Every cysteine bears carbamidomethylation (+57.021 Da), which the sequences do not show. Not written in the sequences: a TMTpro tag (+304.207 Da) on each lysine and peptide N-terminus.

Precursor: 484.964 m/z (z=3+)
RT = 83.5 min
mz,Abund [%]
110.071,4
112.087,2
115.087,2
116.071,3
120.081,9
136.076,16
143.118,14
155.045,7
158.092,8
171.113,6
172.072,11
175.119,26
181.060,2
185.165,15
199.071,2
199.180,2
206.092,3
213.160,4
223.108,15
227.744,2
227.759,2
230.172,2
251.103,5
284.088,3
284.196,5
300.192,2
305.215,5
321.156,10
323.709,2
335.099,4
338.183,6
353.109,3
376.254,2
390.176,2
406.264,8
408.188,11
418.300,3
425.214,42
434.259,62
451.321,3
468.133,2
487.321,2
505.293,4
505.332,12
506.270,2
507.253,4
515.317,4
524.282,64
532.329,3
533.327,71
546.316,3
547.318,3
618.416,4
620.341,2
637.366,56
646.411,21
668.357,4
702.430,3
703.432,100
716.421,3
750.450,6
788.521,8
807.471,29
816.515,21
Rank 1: EVLGILVSYR [0.99]
Formula: C61[13C]7H114N14[15N]2O18 | Calculated mass: 1451.8673 Da | Explained intensity: 87% | Cleavages seen: 9 of 9 | Protein's organism: Homo sapiens | Precursor neutral mass: 1451.870 Da
Annotation: 112.087 [immonium R-17], 136.076 [immonium Y], 143.118 [int LG-28], 158.092 [y1-17], 171.113 [int LG], 175.119 [y1], 185.165 [int VL-28], 213.160 [int VL], 223.108 [int SY-28], 251.103 [int SY], 284.196 [int LGI], 300.192 [int LVS], 305.215 [tag ion], 321.156 [y2-17], 338.183 [y2], 406.264 [a1], 408.188 [y3-17], 425.214 [y3], 434.259 [b1], 505.332 [a2], 506.270 [y4-18], 507.253 [y4-17], 515.317 [b2-18], 524.282 [y4], 533.327 [b2], 618.416 [a3], 620.341 [y5-17], 637.366 [y5], 646.411 [b3], 703.432 [b4], 750.450 [y6], 788.521 [a5], 807.471 [y7], 816.515 [b5]

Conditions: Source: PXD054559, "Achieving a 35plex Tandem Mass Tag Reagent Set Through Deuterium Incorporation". Sample from Homo sapiens. Sample details: material: cells. The proteins had been digested by trypsin. Fragmented using HCD.